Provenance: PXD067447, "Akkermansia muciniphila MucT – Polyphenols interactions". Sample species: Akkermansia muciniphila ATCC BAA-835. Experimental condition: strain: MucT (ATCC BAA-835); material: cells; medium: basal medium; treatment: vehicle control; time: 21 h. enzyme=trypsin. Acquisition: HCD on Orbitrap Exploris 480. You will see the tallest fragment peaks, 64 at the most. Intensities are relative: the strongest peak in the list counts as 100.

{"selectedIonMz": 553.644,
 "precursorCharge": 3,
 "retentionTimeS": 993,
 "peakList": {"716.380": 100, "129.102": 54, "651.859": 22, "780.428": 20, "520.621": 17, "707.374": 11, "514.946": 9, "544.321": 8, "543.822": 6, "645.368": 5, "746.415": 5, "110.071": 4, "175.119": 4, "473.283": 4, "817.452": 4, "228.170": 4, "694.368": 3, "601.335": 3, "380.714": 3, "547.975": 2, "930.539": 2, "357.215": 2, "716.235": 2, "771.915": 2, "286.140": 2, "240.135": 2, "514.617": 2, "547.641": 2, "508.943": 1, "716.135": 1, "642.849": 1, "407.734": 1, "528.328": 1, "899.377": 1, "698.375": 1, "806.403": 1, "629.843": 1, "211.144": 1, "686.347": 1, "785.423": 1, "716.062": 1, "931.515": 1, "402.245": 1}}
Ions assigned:
y1 +R	175.119
y3 +NL	402.245
y4 +A	473.283
y5 +A	544.321
y6 +T	645.368
y7 +T	746.415
y8 +A	817.452
y9 +I	930.539
y10++ +R	543.822
y11++ +D	601.335
y12++ +T	651.859
y13++ +E	716.380
y14++ +K	780.428
y14+++	520.621
b2 +VK	228.170
b3 +E	357.215
y12-H2O++	642.849
y13-H2O++	707.374
y14-NH3++	771.915
b2-NH3	211.144
prec-H2O+++	547.641
prec-H2O+++ iso1	547.975
Possible sequences: {"VKETDRIATTAANLR": "99%"}
Elemental formula: C69H123N23O24
Backbone bonds with an ion: 13 of 14